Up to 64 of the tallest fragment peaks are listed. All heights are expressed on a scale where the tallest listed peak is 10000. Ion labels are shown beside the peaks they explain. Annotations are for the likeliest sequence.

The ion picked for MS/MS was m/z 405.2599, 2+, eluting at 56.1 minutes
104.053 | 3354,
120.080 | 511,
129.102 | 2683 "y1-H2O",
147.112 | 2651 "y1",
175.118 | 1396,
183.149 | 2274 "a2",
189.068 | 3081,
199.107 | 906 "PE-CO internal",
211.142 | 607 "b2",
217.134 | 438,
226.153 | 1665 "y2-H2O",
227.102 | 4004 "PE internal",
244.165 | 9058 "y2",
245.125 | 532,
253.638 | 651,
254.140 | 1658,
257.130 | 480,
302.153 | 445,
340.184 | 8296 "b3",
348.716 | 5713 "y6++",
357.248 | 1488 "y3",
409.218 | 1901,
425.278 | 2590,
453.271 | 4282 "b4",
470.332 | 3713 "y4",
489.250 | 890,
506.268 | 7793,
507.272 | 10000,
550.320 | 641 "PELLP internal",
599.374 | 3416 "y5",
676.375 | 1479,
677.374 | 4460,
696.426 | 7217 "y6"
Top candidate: LPELLPK - secure, 98%
Formula: C39H68N8O10 | Precursor mass error: -0.7 ppm | Explained intensity: 58% | Cleavages seen: 6 of 6 | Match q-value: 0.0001 | Measured neutral mass: 808.505 Da | Residues whose order the peaks leave open: none

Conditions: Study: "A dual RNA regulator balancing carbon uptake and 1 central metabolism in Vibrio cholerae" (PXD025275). Sample origin: Vibrio cholerae O1 biovar El Tor str. N16961. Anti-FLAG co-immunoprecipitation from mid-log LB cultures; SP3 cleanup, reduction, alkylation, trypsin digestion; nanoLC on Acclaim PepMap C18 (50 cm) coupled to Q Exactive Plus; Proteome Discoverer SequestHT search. Sample details: material: cell lysate immunoprecipitate; genotype: wild type with SPA-tagged vcdP over-expression plasmid; treatment: anti-FLAG pull-down; medium: LB; time: mid-log phase. Cleavage enzyme: trypsin. The instrument in this experiment was Q Exactive Plus; ions were fragmented by HCD.